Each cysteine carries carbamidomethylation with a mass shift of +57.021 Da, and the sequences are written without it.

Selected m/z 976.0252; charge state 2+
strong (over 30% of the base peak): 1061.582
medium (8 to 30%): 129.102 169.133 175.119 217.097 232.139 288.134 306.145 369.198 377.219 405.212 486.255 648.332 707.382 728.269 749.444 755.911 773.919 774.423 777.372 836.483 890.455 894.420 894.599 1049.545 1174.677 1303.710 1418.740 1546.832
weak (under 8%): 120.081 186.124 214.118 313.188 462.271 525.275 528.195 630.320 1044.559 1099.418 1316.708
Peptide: FSAVKDELPQSPGLIHGR
P(correct): 99%
Modified residues: none
Chemical formula: C87H139N25O26
Calculated monoisotopic mass: 1950.0323 Da
Backbone bonds with an ion: 10 of 17
Measured neutral mass: 1950.036 Da
Fragment assignments: 120.081 imm. F | 175.119 y1+ | 217.097 b2-H2O+ | 232.139 y2+ | 288.134 b3-H2O+ | 306.145 b3+ | 369.198 y3+ | 377.219 a4+ | 405.212 b4+ | 486.255 internal KDEL | 630.320 b6-H2O+ | 648.332 b6+ | 749.444 y7+ | 773.919 y14++ | 774.423 y14++ M+1 | 777.372 b7+ | 890.455 b8+ | 1044.559 y10-NH3+ | 1061.582 y10+ | 1174.677 y11+ | 1303.710 y12+ | 1418.740 y13+ | 1546.832 y14+

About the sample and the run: The sample material stems from Homo sapiens. Sample conditions: run type: fraction series; strain: MHCC97H; material: cells; health: hepatocellular carcinoma; method: Q Exactive, data-dependent LC-MS/MS. The peptide ions were fragmented by HCD.